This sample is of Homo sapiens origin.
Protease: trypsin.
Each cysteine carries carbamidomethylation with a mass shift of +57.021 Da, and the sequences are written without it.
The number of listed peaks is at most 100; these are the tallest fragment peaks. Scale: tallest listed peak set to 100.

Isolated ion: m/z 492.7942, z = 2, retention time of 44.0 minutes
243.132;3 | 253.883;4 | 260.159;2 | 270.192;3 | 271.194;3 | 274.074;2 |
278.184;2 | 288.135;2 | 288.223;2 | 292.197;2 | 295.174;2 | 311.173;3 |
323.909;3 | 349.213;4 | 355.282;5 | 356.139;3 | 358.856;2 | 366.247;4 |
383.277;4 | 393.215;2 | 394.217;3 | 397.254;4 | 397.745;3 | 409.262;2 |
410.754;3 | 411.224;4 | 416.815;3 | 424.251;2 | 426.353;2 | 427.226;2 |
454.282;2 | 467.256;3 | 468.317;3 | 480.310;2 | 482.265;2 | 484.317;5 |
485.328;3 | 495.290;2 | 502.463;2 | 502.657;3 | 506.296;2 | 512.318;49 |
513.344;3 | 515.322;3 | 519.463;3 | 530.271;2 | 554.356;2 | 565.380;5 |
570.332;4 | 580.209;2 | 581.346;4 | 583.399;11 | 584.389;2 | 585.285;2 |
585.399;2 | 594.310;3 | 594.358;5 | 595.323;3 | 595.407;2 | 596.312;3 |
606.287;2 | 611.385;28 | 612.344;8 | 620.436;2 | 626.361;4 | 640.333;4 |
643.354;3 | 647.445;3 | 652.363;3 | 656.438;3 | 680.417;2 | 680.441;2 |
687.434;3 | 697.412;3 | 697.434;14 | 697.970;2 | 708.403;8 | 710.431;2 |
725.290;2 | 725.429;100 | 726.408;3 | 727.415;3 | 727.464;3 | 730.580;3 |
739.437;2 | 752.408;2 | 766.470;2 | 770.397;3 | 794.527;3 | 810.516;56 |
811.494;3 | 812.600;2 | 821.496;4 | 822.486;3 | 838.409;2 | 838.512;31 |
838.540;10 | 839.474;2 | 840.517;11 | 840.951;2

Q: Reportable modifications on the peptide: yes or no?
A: No.

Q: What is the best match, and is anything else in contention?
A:
1. LRLEVNLQ | 99%

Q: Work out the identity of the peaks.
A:
y2	260.159
b2	270.192
b3	383.277
b4	512.318
b5	611.385
b6	725.429
b7	838.512
y2-NH3	243.132
y5-NH3	585.285
b3-NH3	366.247
b4-NH3	495.290
b5-NH3	594.358
b6-NH3	708.403
b7-H2O²⁺	410.754
a3	355.282
a6	697.434
a7	810.516

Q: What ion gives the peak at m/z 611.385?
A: Ion: b5. m/z: 611.385. Corresponds to the first 5 residues (LRLEV), charge 1+.

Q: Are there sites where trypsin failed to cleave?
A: 1, C-terminal to R2.